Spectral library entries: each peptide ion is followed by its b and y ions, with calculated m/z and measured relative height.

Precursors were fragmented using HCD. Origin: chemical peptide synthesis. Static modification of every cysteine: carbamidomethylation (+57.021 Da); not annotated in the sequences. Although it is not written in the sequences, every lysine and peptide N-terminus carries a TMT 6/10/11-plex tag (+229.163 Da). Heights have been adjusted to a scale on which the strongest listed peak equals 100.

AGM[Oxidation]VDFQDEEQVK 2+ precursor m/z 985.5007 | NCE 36
(301.21,38) (b1); (358.23,22) (b2); (376.28,100) (y1); (475.34,38) (y2)
(505.26,17) (b3); (603.40,39) (y3); (604.33,5) (b4); (719.36,27) (b5)
(732.45,27) (y4); (861.49,56) (y5); (866.43,6) (b6); (994.49,4) (b7)
(1104.57,14) (y7); (1109.51,11) (b8); (1238.56,2) (b9); (1251.64,58) (y8)
(1366.67,24) (y9); (1465.74,14) (y10); (1495.66,2) (b11); (1594.73,5) (b12)

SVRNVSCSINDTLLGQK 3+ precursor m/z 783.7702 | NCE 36
(286.69,12) (b3 2+); (317.20,12) (b1); (343.71,12) (b4 2+); (376.28,94) (y1)
(393.25,3) (b5 2+); (416.27,8) (b2); (436.76,7) (b6 2+); (504.33,20) (y2)
(516.78,18) (b7 2+); (560.29,31) (b8 2+); (561.36,100) (y3); (572.37,5) (b3)
(616.83,12) (b9 2+); (673.86,21) (b10 2+); (686.41,8) (b4); (731.37,81) (b11 2+)
(781.89,8) (b12 2+); (785.48,3) (b5); (787.52,11) (y5)

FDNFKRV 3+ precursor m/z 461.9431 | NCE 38
(118.09,3) (y1); (274.19,4) (y2); (316.23,3) (y3 2+); (377.24,21) (b1)
(389.76,4) (y4 2+); (446.78,94) (y5 2+); (492.27,100) (b2); (504.30,11) (y6 2+)
(555.82,40) (b5 2+); (606.31,37) (b3); (753.38,5) (b4)